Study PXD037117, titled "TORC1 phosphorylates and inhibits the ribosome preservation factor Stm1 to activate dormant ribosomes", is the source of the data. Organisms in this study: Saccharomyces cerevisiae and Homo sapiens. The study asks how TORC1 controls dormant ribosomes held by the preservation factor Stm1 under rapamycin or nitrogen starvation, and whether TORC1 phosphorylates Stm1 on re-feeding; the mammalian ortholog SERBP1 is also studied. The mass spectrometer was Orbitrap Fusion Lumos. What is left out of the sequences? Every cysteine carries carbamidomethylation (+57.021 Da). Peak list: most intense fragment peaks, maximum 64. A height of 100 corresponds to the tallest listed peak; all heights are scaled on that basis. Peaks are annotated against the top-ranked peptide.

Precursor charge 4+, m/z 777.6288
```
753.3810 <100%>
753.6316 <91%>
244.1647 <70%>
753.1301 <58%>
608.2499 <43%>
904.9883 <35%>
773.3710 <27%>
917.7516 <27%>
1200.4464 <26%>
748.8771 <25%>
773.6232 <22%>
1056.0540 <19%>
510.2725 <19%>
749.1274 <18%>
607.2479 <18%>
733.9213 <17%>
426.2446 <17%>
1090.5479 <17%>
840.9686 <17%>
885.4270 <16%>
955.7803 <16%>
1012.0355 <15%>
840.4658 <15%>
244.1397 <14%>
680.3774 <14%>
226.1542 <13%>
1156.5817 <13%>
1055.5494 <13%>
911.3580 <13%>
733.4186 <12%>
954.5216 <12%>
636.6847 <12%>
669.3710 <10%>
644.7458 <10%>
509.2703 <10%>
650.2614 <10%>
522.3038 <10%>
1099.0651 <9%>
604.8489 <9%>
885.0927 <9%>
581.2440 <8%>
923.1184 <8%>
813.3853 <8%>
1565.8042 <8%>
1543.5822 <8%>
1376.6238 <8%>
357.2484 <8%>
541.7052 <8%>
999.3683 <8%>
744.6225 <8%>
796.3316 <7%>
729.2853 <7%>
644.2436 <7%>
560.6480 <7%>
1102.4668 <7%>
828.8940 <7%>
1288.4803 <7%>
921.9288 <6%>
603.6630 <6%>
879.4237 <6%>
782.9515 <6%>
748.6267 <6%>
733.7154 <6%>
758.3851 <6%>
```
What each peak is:
244.1647 y2 +PK
357.2484 y3 +I
604.8489 y11++
669.3710 y12++ +E
733.4186 y13++ +K
782.9515 y14++ +V
522.3038 y14+++
840.4658 y15++ +D
560.6480 y15+++
904.9883 y16++ +E
603.6630 y16+++
954.5216 y17++ +V
636.6847 y17+++
1012.0355 y18++ +D
1055.5494 y19++ +S
1099.0651 y20++ +S
1156.5817 y21++ +D
244.1397 b2 +RS
581.2440 b5 +S(ph)IG
796.3316 b7 +SQ
911.3580 b8 +D
1200.4464 b11 +SSD
650.2614 b12++ +V
1543.5822 b14 +ED
917.7516 b25+++
226.1542 y2-H2O
1090.5479 y20-NH3++
426.2446 b4-H3PO4
813.3853 b8-H3PO4
1102.4668 b11-H3PO4
753.1301 p-H3PO4++++
773.3710 p-NH3++++
733.9213 y13++ M+1
753.3810 p-H3PO4++++ M+1
753.6316 p-H3PO4++++ M+2
773.6232 p-NH3++++ M+1
840.9686 y15++ M+1
1056.0540 y19++ M+1
Call: RSS(ph)IGSQDSSDVEDVKEGRLPAEVEIPK, medium, 70% or RS(ph)SIGSQDSSDVEDVKEGRLPAEVEIPK, very low, 25%